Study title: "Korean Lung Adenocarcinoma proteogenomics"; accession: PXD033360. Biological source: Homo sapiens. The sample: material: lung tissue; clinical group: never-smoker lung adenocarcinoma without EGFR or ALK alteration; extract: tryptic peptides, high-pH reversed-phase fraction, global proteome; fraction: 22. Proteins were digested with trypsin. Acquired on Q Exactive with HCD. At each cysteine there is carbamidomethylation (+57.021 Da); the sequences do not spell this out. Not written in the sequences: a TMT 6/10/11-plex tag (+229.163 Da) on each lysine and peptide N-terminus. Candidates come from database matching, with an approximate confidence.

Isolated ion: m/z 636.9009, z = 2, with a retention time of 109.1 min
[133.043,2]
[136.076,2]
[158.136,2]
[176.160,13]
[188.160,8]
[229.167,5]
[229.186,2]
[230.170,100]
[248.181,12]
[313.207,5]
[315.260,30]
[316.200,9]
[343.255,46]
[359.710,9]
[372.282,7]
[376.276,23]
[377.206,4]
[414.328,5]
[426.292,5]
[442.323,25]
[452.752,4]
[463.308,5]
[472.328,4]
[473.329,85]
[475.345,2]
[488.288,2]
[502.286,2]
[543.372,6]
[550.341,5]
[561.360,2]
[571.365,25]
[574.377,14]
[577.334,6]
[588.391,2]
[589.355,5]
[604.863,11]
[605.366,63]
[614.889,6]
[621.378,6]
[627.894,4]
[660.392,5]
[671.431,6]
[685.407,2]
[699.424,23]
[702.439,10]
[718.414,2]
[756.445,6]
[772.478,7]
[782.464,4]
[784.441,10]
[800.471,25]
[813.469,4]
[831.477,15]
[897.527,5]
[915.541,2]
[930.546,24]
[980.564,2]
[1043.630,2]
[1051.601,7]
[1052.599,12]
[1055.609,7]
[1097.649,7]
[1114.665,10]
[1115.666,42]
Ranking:
#1 IVEQTPK, 0.99
Mass error: +1.4 ppm
Intensity explained: 60%
Bonds covered: 6 of 6
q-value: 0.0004
Neutral mass: 1271.787 Da
What each peak is:
- y1, 376.276
- y2, 473.329
- y3, 574.377
- y4, 702.439
- y5, 831.477
- y6, 930.546
- b1, 343.255
- b2, 442.323
- b3, 571.365
- b4, 699.424
- b5, 800.471
- b6, 897.527
- y4-NH3, 685.407
- y5-H2O, 813.469
- b5-H2O, 782.464
- a1, 315.260
- a2, 414.328
- a3, 543.372
- a4, 671.431
- a5, 772.478
- prec-H2O 2+, 627.894
- tag ion, 230.170